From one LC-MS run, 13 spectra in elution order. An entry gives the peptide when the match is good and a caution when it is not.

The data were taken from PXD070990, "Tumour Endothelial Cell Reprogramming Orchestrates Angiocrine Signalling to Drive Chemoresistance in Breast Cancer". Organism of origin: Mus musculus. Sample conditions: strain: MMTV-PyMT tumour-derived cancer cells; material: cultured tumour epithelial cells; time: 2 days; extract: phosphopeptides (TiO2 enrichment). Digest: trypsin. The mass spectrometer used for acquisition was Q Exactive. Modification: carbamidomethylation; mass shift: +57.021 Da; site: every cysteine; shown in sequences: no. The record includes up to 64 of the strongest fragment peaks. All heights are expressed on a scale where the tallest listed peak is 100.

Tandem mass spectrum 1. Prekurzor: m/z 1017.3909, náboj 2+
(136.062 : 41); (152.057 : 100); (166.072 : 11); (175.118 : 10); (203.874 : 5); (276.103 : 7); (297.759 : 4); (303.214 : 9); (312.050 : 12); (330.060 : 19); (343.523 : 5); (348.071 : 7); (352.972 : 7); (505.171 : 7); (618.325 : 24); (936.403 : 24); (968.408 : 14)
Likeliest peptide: M(+15.99)QNDSAENET(+79.97)AEGEEKR
P(correct): 0.50
Could also be: M(+15.99)QNDS(+79.97)AENETAEGEEKR (confidence 0.40)
The fragments leave the site open.
What each peak is (best match): 175.12 = y1; 276.10 = b2; 303.21 = y2; 505.17 = b4; 618.33 = y5; 968.41 = precursor-H3PO4²⁺

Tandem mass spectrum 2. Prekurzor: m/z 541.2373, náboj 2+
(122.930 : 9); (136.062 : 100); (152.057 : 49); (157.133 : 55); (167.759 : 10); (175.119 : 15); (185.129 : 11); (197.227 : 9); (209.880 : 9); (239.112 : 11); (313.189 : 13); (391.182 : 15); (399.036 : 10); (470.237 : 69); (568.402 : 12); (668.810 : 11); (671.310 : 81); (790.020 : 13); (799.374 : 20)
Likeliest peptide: ALQSNPS(+79.97)ER
P(correct): 0.90
Could also be: ALQS(+79.97)NPSER (confidence 0.05)
The fragments leave the site open.
Mass error: -0.1 ppm
Cleavages seen: 3 of 8
Order not fixed by the main ion series: A1-L2, S4-E8
What each peak is (best match): 157.13 = a2; 175.12 = y1; 185.13 = b2; 313.19 = b3; 470.24 = y4-H3PO4; 671.31 = y6-H3PO4; 799.37 = y7-H3PO4

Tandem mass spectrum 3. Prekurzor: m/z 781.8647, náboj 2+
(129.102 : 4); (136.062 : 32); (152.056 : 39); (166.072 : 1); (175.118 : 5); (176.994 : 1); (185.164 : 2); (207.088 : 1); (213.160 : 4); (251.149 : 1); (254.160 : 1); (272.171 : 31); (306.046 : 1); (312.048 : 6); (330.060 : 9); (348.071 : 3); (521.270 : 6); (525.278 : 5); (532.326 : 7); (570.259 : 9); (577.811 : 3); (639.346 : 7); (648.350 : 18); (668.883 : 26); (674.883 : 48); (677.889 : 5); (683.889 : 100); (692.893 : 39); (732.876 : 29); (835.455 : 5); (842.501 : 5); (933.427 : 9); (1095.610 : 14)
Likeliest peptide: VLLHS(+79.97)PGRPSS(+79.97)PR
P(correct): 0.85
Could also be: VLLHS(+79.97)PGRPS(+79.97)SPR (confidence 0.10)
The fragments leave the site open.
Mass error: -1.2 ppm
Cleavages seen: 4 of 12
Order not fixed by the main ion series: V1-L2, L3-S5, P6-S11
What each peak is (best match): 175.12 = y1; 185.16 = a2; 213.16 = b2; 254.16 = y2-H2O; 272.17 = y2; 525.28 = y5-H3PO4; 532.33 = b5-H3PO4; 570.26 = y10-H3PO4²⁺; 732.88 = precursor-H3PO4²⁺; 835.46 = y8-H3PO4; 842.50 = b8-H3PO4; 933.43 = y8

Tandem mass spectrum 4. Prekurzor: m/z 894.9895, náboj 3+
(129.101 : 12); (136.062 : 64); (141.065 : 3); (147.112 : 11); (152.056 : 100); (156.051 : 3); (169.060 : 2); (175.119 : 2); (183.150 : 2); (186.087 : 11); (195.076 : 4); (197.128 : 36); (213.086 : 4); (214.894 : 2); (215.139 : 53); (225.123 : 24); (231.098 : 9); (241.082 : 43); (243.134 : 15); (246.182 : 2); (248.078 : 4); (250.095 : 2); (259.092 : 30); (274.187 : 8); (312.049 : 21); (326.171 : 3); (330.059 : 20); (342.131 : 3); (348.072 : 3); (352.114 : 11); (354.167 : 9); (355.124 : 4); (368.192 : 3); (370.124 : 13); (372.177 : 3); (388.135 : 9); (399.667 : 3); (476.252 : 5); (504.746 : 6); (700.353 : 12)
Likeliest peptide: ELEEEEENS(+79.97)DEDELDSHT(+79.97)M(+15.99)VK
P(correct): 0.45
Could also be: ELEEEEENS(+79.97)DEDELDS(+79.97)HTM(+15.99)VK (confidence 0.35); ELEEEEENSDEDELDS(+79.97)HT(+79.97)M(+15.99)VK (confidence 0.10)
The fragments leave the site open.
What each peak is (best match): 129.10 = y1-H2O; 147.11 = y1; 215.14 = a2; 225.12 = b2-H2O; 243.13 = b2; 246.18 = y2; 354.17 = b3-H2O; 370.12 = int. EEE-H2O; 372.18 = b3; 388.14 = int. EEE; 399.67 = y6²⁺; 476.25 = y4-H3PO4; 700.35 = y6-H3PO4

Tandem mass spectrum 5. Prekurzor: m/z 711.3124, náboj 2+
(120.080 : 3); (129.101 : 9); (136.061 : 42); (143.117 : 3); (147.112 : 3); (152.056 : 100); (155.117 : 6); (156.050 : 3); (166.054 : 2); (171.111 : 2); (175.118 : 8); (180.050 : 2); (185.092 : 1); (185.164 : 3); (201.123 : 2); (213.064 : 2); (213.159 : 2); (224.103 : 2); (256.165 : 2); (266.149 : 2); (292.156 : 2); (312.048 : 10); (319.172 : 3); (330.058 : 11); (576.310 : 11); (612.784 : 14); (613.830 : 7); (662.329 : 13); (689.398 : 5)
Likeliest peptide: LSS(+79.97)M(+15.99)AM(+15.99)ISGLSGR
P(correct): 0.85
Could also be: LS(+79.97)SM(+15.99)AM(+15.99)ISGLSGR (confidence 0.05)
The fragments leave the site open.
Mass error: +0.8 ppm
Cleavages seen: 5 of 12
Order not fixed by the main ion series: L1-S2, S3-M6, S8-L10, S11-G12
What each peak is (best match): 175.12 = y1; 201.12 = b2; 319.17 = y3; 576.31 = y6; 662.33 = precursor-H3PO4²⁺; 689.40 = y7

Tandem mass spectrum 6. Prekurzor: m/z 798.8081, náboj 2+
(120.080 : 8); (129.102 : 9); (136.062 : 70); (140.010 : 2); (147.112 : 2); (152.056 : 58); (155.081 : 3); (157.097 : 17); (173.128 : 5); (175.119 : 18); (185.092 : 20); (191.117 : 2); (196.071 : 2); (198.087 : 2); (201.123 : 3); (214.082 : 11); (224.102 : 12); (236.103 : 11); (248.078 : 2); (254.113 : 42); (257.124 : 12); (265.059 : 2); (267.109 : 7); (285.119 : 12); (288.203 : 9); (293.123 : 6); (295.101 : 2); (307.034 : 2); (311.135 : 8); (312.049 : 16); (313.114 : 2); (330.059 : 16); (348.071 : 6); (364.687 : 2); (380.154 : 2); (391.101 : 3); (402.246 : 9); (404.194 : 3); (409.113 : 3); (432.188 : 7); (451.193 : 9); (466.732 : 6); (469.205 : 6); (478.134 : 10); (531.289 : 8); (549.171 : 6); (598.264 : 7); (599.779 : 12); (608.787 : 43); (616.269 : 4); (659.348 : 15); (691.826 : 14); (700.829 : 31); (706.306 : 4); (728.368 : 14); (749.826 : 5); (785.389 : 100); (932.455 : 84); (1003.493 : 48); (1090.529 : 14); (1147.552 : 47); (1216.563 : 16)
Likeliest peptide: SPS(+79.97)GSAFGS(+79.97)QENLR
P(correct): 0.75
Could also be: S(+79.97)PSGSAFGS(+79.97)QENLR (confidence 0.20)
The fragments leave the site open.
What each peak is (best match): 120.08 = F immonium; 157.10 = a2; 175.12 = y1; 185.09 = b2; 254.11 = b3-H3PO4; 265.06 = int. PS(+79.97); 288.20 = y2; 311.14 = b4-H3PO4; 391.10 = b4-H2O; 402.25 = y3; 409.11 = b4; 466.73 = y8-H3PO4²⁺; 469.21 = b6-H3PO4; 478.13 = b5-H2O; 531.29 = y4; 549.17 = b6-H2O; 616.27 = b7-H3PO4; 659.35 = y5; 706.31 = y13-H3PO4²⁺; 728.37 = y6-H3PO4; 749.83 = precursor-H3PO4²⁺; 785.39 = y7-H3PO4; 932.46 = y8-H3PO4; 1003.49 = y9-H3PO4; 1090.53 = y10-H3PO4; 1147.55 = y11-H3PO4

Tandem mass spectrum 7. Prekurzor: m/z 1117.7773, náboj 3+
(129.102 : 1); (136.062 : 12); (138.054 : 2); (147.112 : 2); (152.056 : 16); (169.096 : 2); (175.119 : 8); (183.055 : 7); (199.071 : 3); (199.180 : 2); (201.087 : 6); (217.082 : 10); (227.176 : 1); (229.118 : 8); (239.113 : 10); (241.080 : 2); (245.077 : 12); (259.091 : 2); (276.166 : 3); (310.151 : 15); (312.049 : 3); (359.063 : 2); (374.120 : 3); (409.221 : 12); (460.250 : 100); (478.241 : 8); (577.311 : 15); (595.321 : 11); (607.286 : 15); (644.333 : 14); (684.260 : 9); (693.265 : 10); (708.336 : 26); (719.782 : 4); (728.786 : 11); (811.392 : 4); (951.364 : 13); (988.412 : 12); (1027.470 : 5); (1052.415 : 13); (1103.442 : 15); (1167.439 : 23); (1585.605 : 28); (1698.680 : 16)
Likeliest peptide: THAVSVSETDDY(+79.97)AEIIDEEDTY(+79.97)TM(+15.99)PSTR
P(correct): 0.90
Could also be: -
Mass error: +0.1 ppm
Cleavages seen: 18 of 27
Order not fixed by the main ion series: T1-H2, S5-V6, S7-E8, T9-D10, D11-Y12, I16-E19, P25-S26
What each peak is: 175.12 = y1; 199.07 = int. SE-H2O; 199.18 = int. II-CO; 201.09 = int. AE; 217.08 = int. SE; 227.18 = int. II; 229.12 = int. ID; 239.11 = b2; 241.08 = int. EE-H2O; 245.08 = int. DE; 259.09 = int. EE; 276.17 = y2; 310.15 = b3; 359.06 = int. DY(+79.97); 374.12 = int. DEE; 409.22 = b4; 460.25 = y4; 478.24 = b5-H2O; 577.31 = b6-H2O; 595.32 = b6; 607.29 = y5; 644.33 = y6-CH4SO; 684.26 = b12-H2O²⁺; 693.27 = b12²⁺; 708.34 = y6; 719.78 = b13-H2O²⁺; 728.79 = b13²⁺; 811.39 = b8; 951.36 = y7; 988.41 = y8-CH4SO; 1027.47 = b10; 1052.42 = y8; 1103.44 = y9-CH4SO; 1167.44 = y9; 1585.61 = b14; 1698.68 = b15

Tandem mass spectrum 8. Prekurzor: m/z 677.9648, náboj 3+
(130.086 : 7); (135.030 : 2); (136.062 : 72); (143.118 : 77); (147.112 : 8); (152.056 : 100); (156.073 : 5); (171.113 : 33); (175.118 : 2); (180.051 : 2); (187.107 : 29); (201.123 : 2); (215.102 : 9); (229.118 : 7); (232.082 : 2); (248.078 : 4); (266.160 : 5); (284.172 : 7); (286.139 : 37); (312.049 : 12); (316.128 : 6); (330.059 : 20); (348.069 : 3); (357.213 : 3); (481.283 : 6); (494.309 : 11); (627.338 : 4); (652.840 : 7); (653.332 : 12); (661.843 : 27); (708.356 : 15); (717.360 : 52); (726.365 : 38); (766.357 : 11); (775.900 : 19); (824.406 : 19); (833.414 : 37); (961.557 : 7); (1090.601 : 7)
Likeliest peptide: GLDVES(+79.97)YES(+79.97)LERPLHK
P(correct): 0.95
Could also be: -
Mass error: -1.3 ppm
Cleavages seen: 5 of 15
Order not fixed by the main ion series: G1-L2, V4-R12, P13-L14
What each peak is: 130.09 = y1-NH3; 143.12 = a2; 147.11 = y1; 171.11 = b2; 266.16 = y2-H2O; 284.17 = y2; 286.14 = b3; 481.28 = y8-H3PO4²⁺; 494.31 = y4; 627.34 = y10-H3PO4²⁺; 961.56 = y8-H3PO4; 1090.60 = y9-H3PO4

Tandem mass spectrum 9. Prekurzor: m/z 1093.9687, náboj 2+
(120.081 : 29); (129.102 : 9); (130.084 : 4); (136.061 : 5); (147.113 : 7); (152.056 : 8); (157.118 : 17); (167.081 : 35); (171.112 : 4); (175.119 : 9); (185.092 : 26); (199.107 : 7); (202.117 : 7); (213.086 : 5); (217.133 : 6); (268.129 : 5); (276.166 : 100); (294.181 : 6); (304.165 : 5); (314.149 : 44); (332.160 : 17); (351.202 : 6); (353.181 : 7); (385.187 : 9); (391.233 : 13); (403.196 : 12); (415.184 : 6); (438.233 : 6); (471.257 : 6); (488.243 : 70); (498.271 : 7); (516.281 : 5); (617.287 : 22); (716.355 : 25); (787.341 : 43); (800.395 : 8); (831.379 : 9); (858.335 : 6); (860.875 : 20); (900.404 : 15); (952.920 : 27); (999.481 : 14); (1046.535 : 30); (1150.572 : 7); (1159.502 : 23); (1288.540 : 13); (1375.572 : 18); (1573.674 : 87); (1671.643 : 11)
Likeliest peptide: ALPSFPTSECVS(+79.97)DVEPDTR
P(correct): 0.99
Could also be: -
Mass error: -0.5 ppm
Cleavages seen: 7 of 18
Order not fixed by the main ion series: A1-F5, P6-S12, P16-D17
What each peak is: 120.08 = F immonium; 167.08 = int. PS-H2O; 171.11 = int. PT-CO; 175.12 = y1; 185.09 = int. PS; 199.11 = int. PT; 213.09 = int. PD; 276.17 = y2; 314.15 = int. PSF-H2O; 332.16 = int. PSF; 351.20 = b4-H2O; 415.18 = int. PTSE; 488.24 = y4; 498.27 = b5-H2O; 516.28 = b5; 617.29 = y5; 716.36 = y6; 787.34 = y14-H3PO4²⁺; 831.38 = y7; 860.88 = y15-H3PO4²⁺; 900.40 = y8-H3PO4; 952.92 = y17-H3PO4²⁺; 999.48 = y9-H3PO4; 1159.50 = y10-H3PO4; 1288.54 = y11-H3PO4; 1375.57 = y12-H3PO4; 1573.67 = y14-H3PO4; 1671.64 = y14

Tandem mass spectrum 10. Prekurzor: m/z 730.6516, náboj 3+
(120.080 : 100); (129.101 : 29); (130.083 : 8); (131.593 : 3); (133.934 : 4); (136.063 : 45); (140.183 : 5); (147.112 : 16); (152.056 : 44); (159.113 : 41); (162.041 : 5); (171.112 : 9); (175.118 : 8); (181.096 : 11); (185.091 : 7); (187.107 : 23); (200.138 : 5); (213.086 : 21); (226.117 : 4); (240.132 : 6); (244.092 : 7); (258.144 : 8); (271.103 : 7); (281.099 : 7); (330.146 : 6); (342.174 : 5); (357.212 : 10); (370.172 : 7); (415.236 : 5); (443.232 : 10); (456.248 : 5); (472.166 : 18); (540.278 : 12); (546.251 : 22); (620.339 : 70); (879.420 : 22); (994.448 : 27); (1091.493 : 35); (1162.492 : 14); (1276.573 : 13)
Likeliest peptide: S(+79.97)NSVGIQDAFPDGSDPTFQK
P(correct): 0.60
Could also be: SNS(+79.97)VGIQDAFPDGSDPTFQK (confidence 0.30)
The fragments leave the site open.
What each peak is (best match): 120.08 = F immonium; 129.10 = y1-H2O; 147.11 = y1; 159.11 = int. SV-CO; 171.11 = int. GI; 185.09 = int. PD-CO; 187.11 = int. SV; 213.09 = int. PD; 244.09 = int. QD; 258.14 = y2-NH3; 271.10 = b3-H3PO4; 357.21 = int. SVGI; 370.17 = b4-H3PO4; 472.17 = int. PDGSD; 540.28 = b6-H3PO4; 546.25 = y10²⁺; 620.34 = y5; 879.42 = y8; 994.45 = y9; 1091.49 = y10

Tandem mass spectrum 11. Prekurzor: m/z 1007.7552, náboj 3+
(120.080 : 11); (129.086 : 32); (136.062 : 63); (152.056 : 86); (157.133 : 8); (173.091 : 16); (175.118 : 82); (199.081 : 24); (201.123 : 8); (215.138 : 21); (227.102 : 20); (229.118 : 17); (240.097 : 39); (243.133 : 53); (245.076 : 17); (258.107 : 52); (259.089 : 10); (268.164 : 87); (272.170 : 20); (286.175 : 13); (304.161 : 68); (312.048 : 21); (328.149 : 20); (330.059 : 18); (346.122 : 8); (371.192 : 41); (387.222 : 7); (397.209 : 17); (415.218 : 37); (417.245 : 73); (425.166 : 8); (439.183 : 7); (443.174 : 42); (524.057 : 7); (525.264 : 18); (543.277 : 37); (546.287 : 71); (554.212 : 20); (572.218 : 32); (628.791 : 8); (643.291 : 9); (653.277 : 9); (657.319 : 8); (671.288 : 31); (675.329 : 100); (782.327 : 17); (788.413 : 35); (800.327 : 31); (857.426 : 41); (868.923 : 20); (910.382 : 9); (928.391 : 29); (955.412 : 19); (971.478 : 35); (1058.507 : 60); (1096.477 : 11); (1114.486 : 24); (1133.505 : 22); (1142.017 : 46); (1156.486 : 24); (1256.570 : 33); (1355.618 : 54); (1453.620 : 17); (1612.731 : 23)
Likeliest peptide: ATLEQPETDEVEQVS(+79.97)ESNS(+79.97)IEELER
P(correct): 0.99
Could also be: -
Mass error: +0.4 ppm
Cleavages seen: 13 of 24
Order not fixed by the main ion series: A1-T2, P6-E10, V11-E16, S17-N18
What each peak is: 173.09 = b2; 175.12 = y1; 201.12 = int. EV-CO; 215.14 = int. TL; 227.10 = int. PE; 229.12 = int. EV; 240.10 = int. EQ-H2O; 243.13 = int. LE; 245.08 = int. DE; 258.11 = int. EQ; 268.16 = b3-H2O; 286.18 = b3; 304.16 = y2; 328.15 = int. PET; 346.12 = int. ETD; 371.19 = int. LEQ; 387.22 = a4; 397.21 = b4-H2O; 415.22 = b4; 417.25 = y3; 443.17 = int. PETD; 525.26 = b5-H2O; 543.28 = b5; 546.29 = y4; 572.22 = int. PETDE; 657.32 = y5-H2O; 671.29 = int. PETDEV; 675.33 = y5; 788.41 = y6; 857.43 = y7-H3PO4; 955.41 = y7; 971.48 = y8-H3PO4; 1058.51 = y9-H3PO4; 1096.48 = b10-H2O; 1114.49 = b10; 1156.49 = y9; 1453.62 = b13-NH3

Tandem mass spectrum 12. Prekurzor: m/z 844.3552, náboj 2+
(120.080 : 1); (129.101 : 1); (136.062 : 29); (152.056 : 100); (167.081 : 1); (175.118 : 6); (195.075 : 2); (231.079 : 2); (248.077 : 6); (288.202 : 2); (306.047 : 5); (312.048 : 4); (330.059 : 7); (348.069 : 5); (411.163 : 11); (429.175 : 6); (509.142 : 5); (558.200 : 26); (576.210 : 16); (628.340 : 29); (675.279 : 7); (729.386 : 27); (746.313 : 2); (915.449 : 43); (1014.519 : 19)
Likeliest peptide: (-17.03)-QS(+79.97)FTM(+15.99)VADTPENLR
P(correct): 0.80
Could also be: (-17.03)-QSFT(+79.97)M(+15.99)VADTPENLR (confidence 0.20)
The fragments leave the site open.
What each peak is (best match): 120.08 = F immonium; 175.12 = y1; 288.20 = y2; 429.18 = b4-H3PO4; 509.14 = b4-H2O; 576.21 = b5-H3PO4; 628.34 = y5; 675.28 = b6-H3PO4; 729.39 = y6; 746.31 = b7-H3PO4; 915.45 = y8; 1014.52 = y9

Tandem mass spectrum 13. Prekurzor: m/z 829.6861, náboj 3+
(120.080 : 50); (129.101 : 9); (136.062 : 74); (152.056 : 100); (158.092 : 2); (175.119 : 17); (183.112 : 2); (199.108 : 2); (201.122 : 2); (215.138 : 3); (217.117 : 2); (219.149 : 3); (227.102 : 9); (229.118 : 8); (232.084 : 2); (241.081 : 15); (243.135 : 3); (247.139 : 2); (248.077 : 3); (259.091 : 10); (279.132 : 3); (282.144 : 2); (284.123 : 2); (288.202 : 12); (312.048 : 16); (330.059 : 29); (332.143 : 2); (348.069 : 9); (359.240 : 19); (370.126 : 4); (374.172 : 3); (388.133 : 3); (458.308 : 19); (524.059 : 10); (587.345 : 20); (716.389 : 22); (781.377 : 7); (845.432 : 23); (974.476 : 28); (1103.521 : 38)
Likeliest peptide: ELGDS(+79.97)SGEGPEFVEEEEEVALR
P(correct): 0.45
Could also be: ELGDSS(+79.97)GEGPEFVEEEEEVALR (confidence 0.40)
The fragments leave the site open.
What each peak is (best match): 120.08 = F immonium; 158.09 = y1-NH3; 175.12 = y1; 199.11 = int. PE-CO; 201.12 = int. VE-CO; 215.14 = a2; 227.10 = int. PE; 229.12 = int. VE; 241.08 = int. EE-H2O; 243.14 = b2; 259.09 = int. EE; 282.14 = b3-H2O; 284.12 = int. EGP; 288.20 = y2; 359.24 = y3; 370.13 = int. EEE-H2O; 374.17 = int. PEF; 388.13 = int. EEE; 458.31 = y4; 587.35 = y5; 716.39 = y6; 845.43 = y7; 974.48 = y8; 1103.52 = y9